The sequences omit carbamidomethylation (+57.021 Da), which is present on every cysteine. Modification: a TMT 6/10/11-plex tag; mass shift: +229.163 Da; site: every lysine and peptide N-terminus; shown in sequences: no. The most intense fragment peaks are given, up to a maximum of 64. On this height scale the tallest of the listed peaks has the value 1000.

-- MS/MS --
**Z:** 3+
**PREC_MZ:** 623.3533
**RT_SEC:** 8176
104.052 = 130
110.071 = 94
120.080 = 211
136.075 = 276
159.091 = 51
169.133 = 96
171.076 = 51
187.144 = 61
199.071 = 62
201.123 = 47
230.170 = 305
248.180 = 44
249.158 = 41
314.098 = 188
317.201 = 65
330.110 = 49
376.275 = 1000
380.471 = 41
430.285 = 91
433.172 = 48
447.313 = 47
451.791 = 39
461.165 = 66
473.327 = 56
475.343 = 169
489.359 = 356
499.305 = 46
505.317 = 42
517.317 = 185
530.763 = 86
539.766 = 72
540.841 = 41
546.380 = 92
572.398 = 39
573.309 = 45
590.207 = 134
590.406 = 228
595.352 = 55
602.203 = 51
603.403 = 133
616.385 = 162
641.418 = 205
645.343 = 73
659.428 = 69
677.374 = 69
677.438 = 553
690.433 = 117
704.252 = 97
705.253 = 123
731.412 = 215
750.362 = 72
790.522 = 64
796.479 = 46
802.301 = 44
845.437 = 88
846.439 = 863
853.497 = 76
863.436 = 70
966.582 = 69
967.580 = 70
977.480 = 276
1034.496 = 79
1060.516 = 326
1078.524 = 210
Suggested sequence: SLSVDDMTLSTLK (99%)
Chemical formula: C75[13C]8H144N16[15N]2O27S | Precursor error: +0.1 ppm | Species: Felis catus | Neutral mass: 1867.038 Da | Order not fixed by the main ion series: none
Fragment ions: y1 = 376.275, y2 = 489.359, y3 = 590.406, y4 = 677.438, y5 = 790.522, b1 = 317.201, b2 = 430.285, b3 = 517.317, b4 = 616.385, b5 = 731.412, b6 = 846.439, b7 = 977.480, b8 = 1078.524, y3-H2O = 572.398, y4-H2O = 659.428, b3-H2O = 499.305, b8-H2O = 1060.516, int. LS = 201.123, int. VDDM = 461.165, Imm-M = 104.052, tag ion = 230.170

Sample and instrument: In terms of species, the sample is from Felis catus. Experimental condition: material: kidney cortex. Protease: trypsin. Spectrometer: Orbitrap Fusion Lumos.